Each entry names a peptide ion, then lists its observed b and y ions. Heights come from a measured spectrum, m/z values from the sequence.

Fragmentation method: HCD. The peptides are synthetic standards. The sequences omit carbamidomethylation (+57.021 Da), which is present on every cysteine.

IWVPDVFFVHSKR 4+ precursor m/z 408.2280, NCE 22
m=175.119 i=3 <y1> / m=258.485 i=1 <y6^3+> / m=264.156 i=9 <y4^2+> / m=300.171 i=25 <b2> / m=307.508 i=15 <y7^3+> / m=313.690 i=13 <y5^2+> / m=340.531 i=3 <y8^3+> / m=387.224 i=57 <y6^2+> /
m=390.246 i=6 <y3> / m=399.239 i=31 <b3> / m=411.224 i=5 <y10^3+> / m=444.247 i=2 <y11^3+> / m=460.759 i=100 <y7^2+> / m=496.292 i=3 <b4> / m=510.293 i=14 <y8^2+> / m=527.305 i=12 <y4> /
m=567.806 i=4 <y9^2+> / m=611.319 i=17 <b5> / m=616.333 i=7 <y10^2+> / m=626.373 i=7 <y5> / m=710.387 i=8 <b6> / m=773.442 i=1 <y6>

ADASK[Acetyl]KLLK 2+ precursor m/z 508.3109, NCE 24
m=147.113 i=33 <y1> / m=187.071 i=17 <b2> / m=258.108 i=8 <b3> / m=260.197 i=17 <y2> / m=345.140 i=2 <b4> / m=373.281 i=8 <y3> / m=378.716 i=2 <b7^2+> / m=379.760 i=8 <y6^2+> /
m=415.279 i=100 <y7^2+> / m=435.258 i=2 <b8^2+> / m=472.792 i=27 <y8^2+> / m=501.376 i=8 <y4> / m=515.246 i=6 <b5> / m=643.341 i=4 <b6> / m=671.481 i=10 <y5> / m=756.425 i=20 <b7> /
m=758.513 i=19 <y6> / m=829.551 i=15 <y7> / m=869.509 i=29 <b8> / m=944.578 i=2 <y8>

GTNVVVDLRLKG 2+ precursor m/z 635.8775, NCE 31
m=159.076 i=5 <b2> / m=204.134 i=7 <y2> / m=273.119 i=49 <b3> / m=317.218 i=3 <y3> / m=372.188 i=62 <b4> / m=400.753 i=2 <y7^2+> / m=450.287 i=7 <y8^2+> / m=471.256 i=20 <b5> /
m=473.319 i=7 <y4> / m=499.821 i=6 <y9^2+> / m=556.843 i=17 <y10^2+> / m=570.325 i=5 <b6> / m=586.404 i=47 <y5> / m=607.367 i=4 <y11^2+> / m=685.352 i=2 <b7> / m=701.430 i=36 <y6> /
m=800.499 i=86 <y7> / m=899.567 i=100 <y8> / m=954.537 i=3 <b9> / m=998.636 i=14 <y9> / m=1067.621 i=3 <b10> / m=1112.679 i=4 <y10>

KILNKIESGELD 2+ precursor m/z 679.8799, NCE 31
m=134.045 i=14 <y1> / m=242.186 i=23 <b2> / m=247.129 i=83 <y2> / m=355.270 i=24 <b3> / m=376.171 i=3 <y3> / m=469.313 i=21 <b4> / m=492.298 i=12 <b9^2+> / m=520.225 i=9 <y5> /
m=556.819 i=100 <b10^2+> / m=597.408 i=24 <b5> / m=613.361 i=70 <b11^2+> / m=649.268 i=8 <y6> / m=710.492 i=26 <b6> / m=762.352 i=6 <y7> / m=839.535 i=32 <b7> / m=890.447 i=11 <y8> /
m=926.567 i=11 <b8> / m=983.588 i=17 <b9> / m=1004.490 i=21 <y9> / m=1112.631 i=79 <b10> / m=1117.573 i=65 <y10> / m=1225.715 i=3 <b11> / m=1230.658 i=21 <y11>

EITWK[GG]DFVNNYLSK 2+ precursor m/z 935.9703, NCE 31
m=147.113 i=13 <y1> / m=234.145 i=47 <y2> / m=243.134 i=18 <b2> / m=344.182 i=21 <b3> / m=347.229 i=23 <y3> / m=510.292 i=15 <y4> / m=530.261 i=26 <b4> / m=624.335 i=13 <y5> /
m=671.344 i=27 <y10^2+> / m=738.378 i=48 <y6> / m=764.383 i=51 <y11^2+> / m=772.399 i=8 <b5> / m=814.907 i=51 <y12^2+> / m=837.446 i=29 <y7> / m=871.449 i=3 <y13^2+> / m=887.426 i=5 <b6> /
m=984.515 i=37 <y8> / m=1099.542 i=100 <y9> / m=1133.563 i=5 <b8> / m=1341.680 i=48 <y10> / m=1527.759 i=11 <y11> / m=1628.807 i=6 <y12>

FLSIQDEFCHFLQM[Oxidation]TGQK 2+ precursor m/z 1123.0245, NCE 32
m=147.113 i=17 <y1> / m=261.160 i=90 <b2> / m=275.171 i=5 <y2> / m=332.193 i=44 <y3> / m=348.192 i=100 <b3> / m=433.241 i=44 <y4> / m=580.276 i=34 <y5> / m=704.361 i=6 <b6> /
m=708.334 i=28 <y6> / m=771.347 i=5 <y12^2+> / m=821.419 i=29 <y7> / m=828.861 i=6 <y13^2+> / m=833.404 i=7 <b7> / m=892.890 i=16 <y14^2+> / m=949.432 i=27 <y15^2+> / m=968.487 i=28 <y8> /
m=992.948 i=49 <y16^2+> / m=1049.490 i=17 <y17^2+> / m=1105.546 i=35 <y9> / m=1265.577 i=29 <y10> / m=1277.562 i=39 <b10> / m=1412.645 i=22 <y11> / m=1424.630 i=32 <b11> / m=1537.714 i=28 <b12> /
m=1541.688 i=20 <y12> / m=1656.714 i=20 <y13> / m=1665.773 i=22 <b13> / m=1784.773 i=8 <y14> / m=1812.808 i=5 <b14>

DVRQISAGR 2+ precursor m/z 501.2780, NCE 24
m=371.204 i=1 <b3> / m=390.210 i=1 <y4> / m=394.230 i=2 <y7^2+> / m=443.764 i=100 <y8^2+> / m=503.294 i=1 <y5> / m=631.352 i=2 <y6> / m=770.416 i=2 <b7> / m=827.437 i=1 <b8>